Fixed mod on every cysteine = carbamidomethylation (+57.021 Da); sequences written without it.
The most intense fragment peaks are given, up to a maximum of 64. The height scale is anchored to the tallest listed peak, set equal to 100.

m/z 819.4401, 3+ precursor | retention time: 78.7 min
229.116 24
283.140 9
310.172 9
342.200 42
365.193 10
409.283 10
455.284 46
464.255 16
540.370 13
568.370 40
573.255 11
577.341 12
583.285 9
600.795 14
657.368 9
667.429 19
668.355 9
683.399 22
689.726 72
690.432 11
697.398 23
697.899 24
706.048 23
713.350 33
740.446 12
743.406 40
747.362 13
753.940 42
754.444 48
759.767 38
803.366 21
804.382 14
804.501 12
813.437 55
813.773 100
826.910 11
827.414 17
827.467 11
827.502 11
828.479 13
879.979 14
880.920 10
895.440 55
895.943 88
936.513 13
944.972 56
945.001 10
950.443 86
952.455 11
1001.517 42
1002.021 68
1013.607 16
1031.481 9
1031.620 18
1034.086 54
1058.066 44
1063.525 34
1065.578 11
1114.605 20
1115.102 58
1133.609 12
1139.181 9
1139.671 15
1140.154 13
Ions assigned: 310.17: y2 +YK | 583.29: y4 +SW | 803.37: y6 +GY | 950.44: y7 +F | 1063.53: y8 +L | 600.80: y9^2+ +H | 713.35: y11^2+ +PQ | 826.91: y13^2+ +NL | 895.44: y14^2+ +H | 944.97: y15^2+ +V | 1001.52: y16^2+ +L | 1058.07: y17^2+ +L | 1114.61: y18^2+ +L | 743.41: y18^3+ | 229.12: b2 +EV | 342.20: b3 +L | 455.28: b4 +L | 568.37: b5 +L | 667.43: b6 +V | 804.50: b7 +H | 1031.62: b9 +NL | 697.40: b12^2+ +PQH | 753.94: b13^2+ +L | 827.47: b14^2+ +F | 283.14: y4-H2O^2+ | 1013.61: b9-H2O | 1065.58: b18-NH3^2+ | 540.37: a5 | 813.44: p-H2O^3+ | 813.77: p-NH3^3+ | 365.19: internal HNL | 697.90: b12^2+ isotope | 754.44: b13^2+ isotope | 827.41: y13^2+ isotope | 895.94: y14^2+ isotope | 1002.02: y16^2+ isotope
Proposed sequence: EVLLLVHNLPQHLFGYSWYK
Reliability: almost certain
Mods: none | Elemental formula: C120H174N28O28 | Mass error: -2.8 ppm | Intensity explained: 70% | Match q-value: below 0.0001 | Stretches of unproven order: E1-V2, N8-L9, P10-Q11, G15-Y16, S17-W18, Y19-K20

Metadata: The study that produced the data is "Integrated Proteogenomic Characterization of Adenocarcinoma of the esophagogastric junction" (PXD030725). The origin of the sample is Homo sapiens. Experimental condition: material: esophagogastric junction tissue. Protease: trypsin. Mass spectrometer used: autoflex.